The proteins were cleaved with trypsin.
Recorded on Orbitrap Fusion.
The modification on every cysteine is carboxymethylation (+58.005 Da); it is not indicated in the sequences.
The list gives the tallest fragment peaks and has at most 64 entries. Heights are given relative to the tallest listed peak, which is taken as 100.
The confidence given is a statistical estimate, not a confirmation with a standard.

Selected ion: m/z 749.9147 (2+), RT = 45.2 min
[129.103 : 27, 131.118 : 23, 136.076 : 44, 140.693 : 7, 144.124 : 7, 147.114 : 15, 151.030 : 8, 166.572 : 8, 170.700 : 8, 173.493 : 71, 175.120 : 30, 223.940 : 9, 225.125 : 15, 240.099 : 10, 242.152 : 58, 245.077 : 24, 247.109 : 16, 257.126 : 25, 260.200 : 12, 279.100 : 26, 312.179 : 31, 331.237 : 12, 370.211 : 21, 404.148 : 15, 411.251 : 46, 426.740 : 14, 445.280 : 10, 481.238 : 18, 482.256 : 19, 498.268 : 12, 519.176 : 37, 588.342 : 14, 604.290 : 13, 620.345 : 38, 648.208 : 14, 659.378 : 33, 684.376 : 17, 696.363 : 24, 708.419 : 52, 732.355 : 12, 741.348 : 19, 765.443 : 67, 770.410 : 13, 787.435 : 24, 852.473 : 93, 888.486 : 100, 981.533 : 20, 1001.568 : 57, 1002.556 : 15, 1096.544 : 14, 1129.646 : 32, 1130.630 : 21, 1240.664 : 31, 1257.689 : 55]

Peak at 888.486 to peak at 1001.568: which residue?
Gap 113.082: leucine or isoleucine (L/I), residue mass 113.084.

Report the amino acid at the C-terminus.
That is lysine (K).

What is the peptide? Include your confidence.
LQQQLTQAQEALK
Chance of being right: 0.99
Could also be: nothing close

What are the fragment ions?
129.103,y1-18
147.114,y1
225.125,b2-17
242.152,b2
260.200,y2
331.237,y3
370.211,b3
481.238,b4-17
498.268,b4
588.342,y5
620.345,y11-18^2+
659.378,y6
684.376,y12-18^2+
770.410,y7-17
787.435,y7
888.486,y8
1001.568,y9
1240.664,y11-17
1257.689,y11

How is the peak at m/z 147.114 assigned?
m/z 147.114 is labelled y1, which refers to the last residue (K), charge 1+.

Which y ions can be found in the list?
y1, y2, y3, y5, y6, y7, y8, y9 and y11.